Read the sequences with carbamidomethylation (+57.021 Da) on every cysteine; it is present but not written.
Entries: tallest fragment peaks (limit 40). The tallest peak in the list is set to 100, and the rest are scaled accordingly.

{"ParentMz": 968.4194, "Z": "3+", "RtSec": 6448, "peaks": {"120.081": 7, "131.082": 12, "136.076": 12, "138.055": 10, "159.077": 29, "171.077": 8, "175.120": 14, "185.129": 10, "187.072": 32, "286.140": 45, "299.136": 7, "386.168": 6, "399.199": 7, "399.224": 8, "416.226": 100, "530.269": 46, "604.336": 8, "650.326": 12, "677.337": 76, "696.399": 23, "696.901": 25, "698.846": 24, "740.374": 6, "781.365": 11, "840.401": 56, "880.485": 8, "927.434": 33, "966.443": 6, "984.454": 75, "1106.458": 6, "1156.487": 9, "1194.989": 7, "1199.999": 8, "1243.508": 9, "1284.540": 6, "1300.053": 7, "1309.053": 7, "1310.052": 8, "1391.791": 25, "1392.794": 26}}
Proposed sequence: AVIN[+0.9840]HMCGNAVSAGTSSTCGSYFNPGSR
Est. probability: 0.70
Also possible: AVINHMCGN[+0.9840]AVSAGTSSTCGSYFNPGSR (confidence 0.15)
Measured neutral mass: 2902.236 Da
Assignments for the first candidate:
- 120.081: imm. F
- 131.082: internal SA-CO
- 136.076: imm. Y
- 159.077: internal SA
- 175.120: y1
- 399.199: y4-NH3
- 399.224: b4
- 416.226: y4
- 530.269: y5
- 677.337: y6
- 840.401: y7
- 927.434: y8
- 966.443: y9-H2O
- 984.454: y9
- 1284.540: b25-NH3(2+)

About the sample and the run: The sample was prepared from Homo sapiens. The sample: material: stimulated saliva; extract: LysC and trypsin digest; method: nano-LC C18 reversed phase, Q Exactive HF, top12 DDA HCD. Acquired with HCD fragmentation.